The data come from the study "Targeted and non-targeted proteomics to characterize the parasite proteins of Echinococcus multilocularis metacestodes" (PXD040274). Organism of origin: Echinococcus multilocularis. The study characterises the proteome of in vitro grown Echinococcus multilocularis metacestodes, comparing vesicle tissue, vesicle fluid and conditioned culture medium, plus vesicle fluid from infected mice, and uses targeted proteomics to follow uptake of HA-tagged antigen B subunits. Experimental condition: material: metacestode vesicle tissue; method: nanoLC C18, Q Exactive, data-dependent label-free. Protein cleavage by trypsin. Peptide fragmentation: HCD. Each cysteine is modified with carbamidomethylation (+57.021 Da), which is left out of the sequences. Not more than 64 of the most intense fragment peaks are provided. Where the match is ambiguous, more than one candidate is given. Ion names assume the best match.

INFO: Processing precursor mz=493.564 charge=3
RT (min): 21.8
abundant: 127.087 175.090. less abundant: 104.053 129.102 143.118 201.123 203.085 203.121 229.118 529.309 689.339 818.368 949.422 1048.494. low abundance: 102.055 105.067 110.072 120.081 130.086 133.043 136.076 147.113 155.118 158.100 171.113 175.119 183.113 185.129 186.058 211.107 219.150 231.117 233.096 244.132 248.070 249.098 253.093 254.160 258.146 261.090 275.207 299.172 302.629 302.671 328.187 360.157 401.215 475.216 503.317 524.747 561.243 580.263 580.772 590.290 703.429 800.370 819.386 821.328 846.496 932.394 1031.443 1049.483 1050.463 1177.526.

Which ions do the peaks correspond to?
  147.11 y1
  529.31 y4
  689.34 y5
  818.37 y6
  949.42 y7
  475.22 y7(2+)
  1048.49 y8
  524.75 y8(2+)
  1177.53 y9
  203.09 b2
  129.10 y1-H2O
  130.09 y1-NH3
  258.15 y2-H2O
  800.37 y6-H2O
  932.39 y7-NH3
  580.26 y9-H2O(2+)
  175.09 a2
  328.19 internal VEV
  360.16 internal MVE
  102.06 E immonium
  104.05 M immonium
  133.04 C(cam) immonium

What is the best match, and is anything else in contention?
#1 AMVEVMECPREK (99%)

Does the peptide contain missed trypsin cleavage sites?
Cleavage was missed after R10, for a total of 1.